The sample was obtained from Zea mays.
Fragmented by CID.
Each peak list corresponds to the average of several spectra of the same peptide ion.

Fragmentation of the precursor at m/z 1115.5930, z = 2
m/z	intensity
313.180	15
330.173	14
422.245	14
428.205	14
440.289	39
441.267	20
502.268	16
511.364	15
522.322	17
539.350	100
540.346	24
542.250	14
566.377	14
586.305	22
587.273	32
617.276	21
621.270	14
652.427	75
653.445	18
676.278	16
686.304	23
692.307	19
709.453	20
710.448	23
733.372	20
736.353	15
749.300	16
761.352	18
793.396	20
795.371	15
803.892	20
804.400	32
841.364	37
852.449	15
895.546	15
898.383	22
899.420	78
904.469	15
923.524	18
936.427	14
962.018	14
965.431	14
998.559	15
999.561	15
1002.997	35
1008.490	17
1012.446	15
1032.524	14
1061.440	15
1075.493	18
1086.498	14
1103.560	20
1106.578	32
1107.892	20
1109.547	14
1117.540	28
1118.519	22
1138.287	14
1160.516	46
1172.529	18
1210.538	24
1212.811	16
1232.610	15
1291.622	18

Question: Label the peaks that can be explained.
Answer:
313.180,internal VNV
440.289,b_4
522.322,b_5-NH3
539.350,b_5
540.346,b_5 isotope
586.305,y_5
652.427,b_6
709.453,b_7
733.372,y_6
761.352,y_14++
804.400,y_7
923.524,b_9-H2O
998.559,b_10
999.561,b_10 isotope
1032.524,y_9
1086.498,y_10-NH3
1103.560,y_10
1106.578,p-H2O++
1109.547,b_11-H2O
1232.610,y_11

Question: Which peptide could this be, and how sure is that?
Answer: LIVNVLGTMGEADLAFIDNPK, high

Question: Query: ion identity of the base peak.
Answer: Identity of m/z 539.350: b_5 - the first 5 residues (LIVNV), charge 1+.

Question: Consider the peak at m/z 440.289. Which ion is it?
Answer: m/z 440.289 represents b_4, namely the first 4 residues (LIVN), charge 1+.

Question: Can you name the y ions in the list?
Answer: y5, y6, y7, y9, y10, y11 and y14.

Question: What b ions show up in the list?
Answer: b4, b5, b6, b7 and b10.